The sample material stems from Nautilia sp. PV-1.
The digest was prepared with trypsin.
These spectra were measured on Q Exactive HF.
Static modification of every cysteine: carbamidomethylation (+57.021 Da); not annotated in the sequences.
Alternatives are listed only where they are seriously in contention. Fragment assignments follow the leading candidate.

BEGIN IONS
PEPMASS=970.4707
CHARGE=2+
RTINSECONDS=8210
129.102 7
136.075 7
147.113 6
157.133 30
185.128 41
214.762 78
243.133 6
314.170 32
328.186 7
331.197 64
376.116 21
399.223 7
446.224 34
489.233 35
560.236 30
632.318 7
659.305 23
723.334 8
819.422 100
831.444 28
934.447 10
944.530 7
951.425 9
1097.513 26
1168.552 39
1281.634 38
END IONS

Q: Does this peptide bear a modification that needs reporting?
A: No modifications to list.

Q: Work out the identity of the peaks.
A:
147.113	y1
331.197	y3
446.224	y4
819.422	y7
934.447	y8
1097.513	y9
1168.552	y10
1281.634	y11
185.128	b2
314.170	b3
560.236	b5
659.305	b6
129.102	y1-H2O
632.318	y11-H2O++
157.133	a2
243.133	internal-LE
328.186	internal-DVI
376.116	internal-EMD
399.223	internal-DVIA
489.233	internal-DPYI
136.075	Imm-Y

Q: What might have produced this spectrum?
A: ALEMDVIAYDPYIDPSK
Confidence: firm